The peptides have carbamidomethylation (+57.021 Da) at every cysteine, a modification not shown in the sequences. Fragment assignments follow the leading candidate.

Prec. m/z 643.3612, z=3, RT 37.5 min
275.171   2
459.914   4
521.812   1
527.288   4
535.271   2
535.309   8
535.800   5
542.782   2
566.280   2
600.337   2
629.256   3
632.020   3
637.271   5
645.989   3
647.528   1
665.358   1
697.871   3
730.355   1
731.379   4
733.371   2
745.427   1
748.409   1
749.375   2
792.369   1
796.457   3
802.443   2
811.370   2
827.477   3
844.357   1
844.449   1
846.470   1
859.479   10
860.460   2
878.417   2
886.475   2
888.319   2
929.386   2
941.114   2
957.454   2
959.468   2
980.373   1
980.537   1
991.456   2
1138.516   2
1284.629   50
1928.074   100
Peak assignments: 275.171 is y2 +QK, 745.427 is y6, 802.443 is y7 +G, 527.288 is b4, 731.379 is b6 +FG, 859.479 is b7 +K, 535.309 is b9(2+) +PI, 697.871 is b13-H2O(2+), 1928.074 is parent
Candidate peptides: {"ERIQFGKPIGGTQLQQK": 0.90}
Chemical formula: C85H142N26O25 | Calculated mass: 1927.0639 Da | Error: -1.1 ppm | Precursor neutral mass: 1927.062 Da

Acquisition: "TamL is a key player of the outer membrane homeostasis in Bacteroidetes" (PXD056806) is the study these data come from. Organism(s): Flavobacterium johnsoniae. The protein sample was treated with trypsin for digestion. Instrument = timsTOF Pro.